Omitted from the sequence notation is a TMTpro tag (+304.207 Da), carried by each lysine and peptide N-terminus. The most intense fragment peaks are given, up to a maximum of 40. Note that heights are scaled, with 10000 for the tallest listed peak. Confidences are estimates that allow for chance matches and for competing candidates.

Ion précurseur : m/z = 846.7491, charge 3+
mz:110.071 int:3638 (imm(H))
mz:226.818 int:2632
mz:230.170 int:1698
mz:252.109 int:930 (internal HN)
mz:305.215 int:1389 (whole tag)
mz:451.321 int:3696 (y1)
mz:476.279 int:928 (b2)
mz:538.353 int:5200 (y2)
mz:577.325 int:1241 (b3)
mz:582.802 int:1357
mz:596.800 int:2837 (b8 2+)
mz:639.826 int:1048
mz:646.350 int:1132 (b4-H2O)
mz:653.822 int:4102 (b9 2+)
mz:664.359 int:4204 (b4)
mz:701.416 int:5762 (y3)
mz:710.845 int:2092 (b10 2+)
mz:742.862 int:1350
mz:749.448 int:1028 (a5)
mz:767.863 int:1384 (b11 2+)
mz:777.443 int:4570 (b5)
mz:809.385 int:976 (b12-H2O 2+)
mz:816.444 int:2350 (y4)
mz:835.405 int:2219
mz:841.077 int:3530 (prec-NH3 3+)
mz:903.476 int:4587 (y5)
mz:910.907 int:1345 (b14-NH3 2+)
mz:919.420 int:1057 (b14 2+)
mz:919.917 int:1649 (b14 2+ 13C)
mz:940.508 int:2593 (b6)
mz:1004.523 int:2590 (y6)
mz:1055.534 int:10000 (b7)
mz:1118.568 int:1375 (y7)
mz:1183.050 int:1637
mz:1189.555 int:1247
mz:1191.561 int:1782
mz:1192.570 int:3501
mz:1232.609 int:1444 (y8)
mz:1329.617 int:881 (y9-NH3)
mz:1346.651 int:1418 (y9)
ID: GNTSLYDHNNNTSDYSK [0.99]
Formula: C95[13C]14H166N26[15N]4O39 | Theoretical neutral mass: 2537.2280 Da | Mass error: -1.0 ppm | Share of listed intensity explained: 81% | Measured neutral mass: 2537.225 Da | Residues whose order the peaks leave open: G1-N2

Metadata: Proteolytic enzyme: trypsin. The peptides were measured on Orbitrap Fusion Lumos.